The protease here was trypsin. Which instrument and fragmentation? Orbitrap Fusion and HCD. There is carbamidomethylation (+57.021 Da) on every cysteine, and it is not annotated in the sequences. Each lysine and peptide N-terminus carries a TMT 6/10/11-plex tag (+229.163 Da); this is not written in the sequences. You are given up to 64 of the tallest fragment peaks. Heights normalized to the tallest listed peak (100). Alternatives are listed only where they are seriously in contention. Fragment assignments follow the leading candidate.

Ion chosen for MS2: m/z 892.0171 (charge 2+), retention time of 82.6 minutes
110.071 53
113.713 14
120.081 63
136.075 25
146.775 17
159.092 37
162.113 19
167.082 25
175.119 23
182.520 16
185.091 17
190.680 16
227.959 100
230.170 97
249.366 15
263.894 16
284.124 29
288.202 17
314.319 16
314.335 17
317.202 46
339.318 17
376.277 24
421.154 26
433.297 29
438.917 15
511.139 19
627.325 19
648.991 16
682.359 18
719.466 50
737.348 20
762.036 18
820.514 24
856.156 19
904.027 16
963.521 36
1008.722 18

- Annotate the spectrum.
  y(1) +K at 376.277 | y(4) +PVF at 719.466 | y(5) +T at 820.514 | b(1) +S at 317.202 | b(4) +PYC at 737.348 | b(6) +IL at 963.521 | internal PYC at 421.154 | F immonium at 120.081 | Y immonium at 136.075 | intact tag at 230.170

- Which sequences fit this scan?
  SPYCILTPVFK
Assignment confidence: 98%

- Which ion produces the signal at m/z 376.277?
  The ion y(1) accounts for m/z 376.277: the last residue (K), charge 1+.

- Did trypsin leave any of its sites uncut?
  None were missed.